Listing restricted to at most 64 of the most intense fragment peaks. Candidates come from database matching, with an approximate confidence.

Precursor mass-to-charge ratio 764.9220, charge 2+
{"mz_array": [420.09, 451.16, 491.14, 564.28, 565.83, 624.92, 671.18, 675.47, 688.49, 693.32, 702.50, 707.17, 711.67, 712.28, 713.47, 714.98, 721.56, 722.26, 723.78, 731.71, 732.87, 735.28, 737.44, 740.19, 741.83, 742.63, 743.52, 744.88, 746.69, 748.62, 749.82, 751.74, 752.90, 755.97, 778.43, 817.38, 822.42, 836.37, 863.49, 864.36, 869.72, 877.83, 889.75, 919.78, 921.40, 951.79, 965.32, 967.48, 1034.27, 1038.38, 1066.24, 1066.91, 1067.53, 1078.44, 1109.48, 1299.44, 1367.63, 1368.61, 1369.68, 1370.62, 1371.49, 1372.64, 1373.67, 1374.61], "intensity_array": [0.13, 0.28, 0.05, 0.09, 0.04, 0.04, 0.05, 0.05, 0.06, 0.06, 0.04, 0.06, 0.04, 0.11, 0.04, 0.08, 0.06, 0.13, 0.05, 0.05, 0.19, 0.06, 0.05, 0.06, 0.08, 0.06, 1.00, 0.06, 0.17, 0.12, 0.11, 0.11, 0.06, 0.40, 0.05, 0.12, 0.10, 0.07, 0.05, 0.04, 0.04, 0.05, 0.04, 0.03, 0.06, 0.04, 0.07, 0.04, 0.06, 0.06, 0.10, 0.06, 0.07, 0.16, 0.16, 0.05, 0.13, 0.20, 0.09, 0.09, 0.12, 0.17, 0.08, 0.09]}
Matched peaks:
- p-H2O^2, 755.97
- y1, 451.16
- b7, 1078.44
- y7, 1109.48
- b1, 420.09
- y4, 822.42
- y2, 564.28
- b6, 965.32
- b5, 836.37
- b4, 707.17
- y3, 693.32
- y6, 1038.38
- b2, 491.14
Shortlist:
1. [+304.2071]-DASEEELK[+304.2071] (0.99)
PTMs: a TMTpro tag on the N-terminus and a TMTpro tag on K8
Formula: C53[13C]14H111N11[15N]4O24
Calculated mass: 1527.8277 Da
Precursor mass error: +1.1 ppm
Matched intensity: 26%
Bonds covered: 6 of 7
Organism: Mus musculus
Precursor neutral mass: 1527.829 Da
Residues the ladder does not order: S3-E4

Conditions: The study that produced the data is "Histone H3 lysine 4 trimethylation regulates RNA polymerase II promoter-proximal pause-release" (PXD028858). The specimen is from Mus musculus. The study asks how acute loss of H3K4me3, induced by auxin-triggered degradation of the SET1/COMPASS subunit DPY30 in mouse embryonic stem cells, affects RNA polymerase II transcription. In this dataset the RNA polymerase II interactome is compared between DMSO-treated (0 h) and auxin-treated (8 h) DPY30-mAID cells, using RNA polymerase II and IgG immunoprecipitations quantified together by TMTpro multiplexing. Sample conditions: strain: E14 embryonic stem cells, DPY30-mAID; material: cells; extract: immunoprecipitate; mixed conditions: vehicle (DMSO) 0 h and auxin 8 h; anti-RNA polymerase II and IgG control pull-downs. The enzyme used for digestion was trypsin. Acquisition details: instrument Orbitrap Fusion Lumos, fragmentation CID. Fragment m/z values are accurate only to about 0.5.